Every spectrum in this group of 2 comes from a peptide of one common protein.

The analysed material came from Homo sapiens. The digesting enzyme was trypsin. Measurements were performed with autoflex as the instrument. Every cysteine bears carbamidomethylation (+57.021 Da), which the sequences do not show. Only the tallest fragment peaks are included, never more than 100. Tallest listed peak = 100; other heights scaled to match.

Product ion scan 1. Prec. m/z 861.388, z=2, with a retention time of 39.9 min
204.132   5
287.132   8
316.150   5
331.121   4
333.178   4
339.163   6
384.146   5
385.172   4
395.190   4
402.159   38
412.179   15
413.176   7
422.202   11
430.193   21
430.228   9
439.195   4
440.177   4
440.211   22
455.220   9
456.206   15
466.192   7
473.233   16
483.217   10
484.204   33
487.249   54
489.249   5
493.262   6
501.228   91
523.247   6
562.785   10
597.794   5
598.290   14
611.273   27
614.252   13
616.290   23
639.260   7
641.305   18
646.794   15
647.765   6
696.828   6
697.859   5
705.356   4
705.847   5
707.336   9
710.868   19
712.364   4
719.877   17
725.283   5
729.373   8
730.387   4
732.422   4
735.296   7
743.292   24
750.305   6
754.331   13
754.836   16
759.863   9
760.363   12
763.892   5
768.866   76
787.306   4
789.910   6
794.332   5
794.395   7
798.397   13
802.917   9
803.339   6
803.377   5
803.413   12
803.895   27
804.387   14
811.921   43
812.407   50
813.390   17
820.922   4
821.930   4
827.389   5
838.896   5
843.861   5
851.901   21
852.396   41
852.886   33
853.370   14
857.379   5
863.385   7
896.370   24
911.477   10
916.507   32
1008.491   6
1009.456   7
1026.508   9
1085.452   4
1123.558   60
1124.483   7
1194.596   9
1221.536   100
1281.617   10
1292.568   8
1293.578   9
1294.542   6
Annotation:
- 204.132: y2+
- 287.132: TNA internal
- 316.150: b3+
- 331.121: DTN internal
- 333.178: y3+
- 402.159: DTNA internal
- 412.179: b4-H2O+
- 430.193: b4+
- 430.228: y4+
- 440.177: y8-NH3++
- 473.233: a5+
- 483.217: b5-H2O+
- 484.204: b5-NH3+
- 487.249: y5+
- 501.228: b5+
- 597.794: y12-H3PO4++
- 598.290: b6+
- 611.273: y11++
- 616.290: y6+
- 646.794: y12++
- 705.356: y14-H3PO4++
- 729.373: y7+
- 735.296: PDLS(ph)LE internal
- 754.331: y14++
- 754.836: y14++ iso1
- 798.397: y8-H3PO4+
- 803.339: y15-NH3++
- 896.370: y8+
- 911.477: y9-H3PO4+
- 1008.491: b10-H3PO4+
- 1009.456: y9+
- 1026.508: y10-H3PO4+
- 1123.558: y11-H3PO4+
- 1124.483: y10+
- 1194.596: y12-H3PO4+
- 1221.536: y11+
- 1292.568: y12+
- 1293.578: y12+ iso1
Peptide call: VDTNAPDLS(ph)LEGPEGK [99%]

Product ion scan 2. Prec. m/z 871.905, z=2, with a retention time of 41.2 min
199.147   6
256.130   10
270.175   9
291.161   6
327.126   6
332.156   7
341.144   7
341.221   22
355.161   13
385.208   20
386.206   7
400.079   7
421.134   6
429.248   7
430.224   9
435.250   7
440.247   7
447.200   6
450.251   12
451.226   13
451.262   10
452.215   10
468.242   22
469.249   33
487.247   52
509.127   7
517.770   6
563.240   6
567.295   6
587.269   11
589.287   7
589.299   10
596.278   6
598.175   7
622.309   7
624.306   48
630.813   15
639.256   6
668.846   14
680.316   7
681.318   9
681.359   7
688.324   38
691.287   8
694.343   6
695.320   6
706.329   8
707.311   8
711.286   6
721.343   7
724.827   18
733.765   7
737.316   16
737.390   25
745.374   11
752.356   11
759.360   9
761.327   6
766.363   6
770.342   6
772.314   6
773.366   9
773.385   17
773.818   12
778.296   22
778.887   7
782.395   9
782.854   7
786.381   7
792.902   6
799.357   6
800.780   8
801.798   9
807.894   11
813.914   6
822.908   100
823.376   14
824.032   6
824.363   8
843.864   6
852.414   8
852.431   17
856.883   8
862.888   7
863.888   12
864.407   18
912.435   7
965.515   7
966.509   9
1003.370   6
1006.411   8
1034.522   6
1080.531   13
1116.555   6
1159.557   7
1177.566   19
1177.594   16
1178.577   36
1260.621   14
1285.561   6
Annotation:
- 341.144: GPEG internal
- 385.208: b4+
- 430.224: y4+
- 468.242: b5-H3PO4+
- 469.249: y5-H2O+
- 487.247: y5+
- 509.127: DT(ph)PD internal
- 589.299: y11++
- 624.306: y6+
- 630.813: y12-H3PO4++
- 680.316: b7-H3PO4+
- 688.324: y13-H3PO4++
- 721.343: b14-H3PO4++
- 737.316: y13++
- 737.390: y7+
- 761.327: b14-H2O++
- 770.342: b14++
- 773.385: y15-H3PO4++
- 778.296: b7+
- 822.908: precursor-H3PO4++
- 852.414: y8+
- 862.888: precursor-H2O++
- 965.515: y9+
- 1006.411: b9+
- 1080.531: y10+
- 1159.557: y11-H2O+
- 1177.594: y11+
- 1260.621: y12-H3PO4+
Peptide call: VGIDT(ph)PDIDIHGPEGK [99%]

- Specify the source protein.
  Neuroblast differentiation-associated protein AHNAK (AHNAK, Q09666).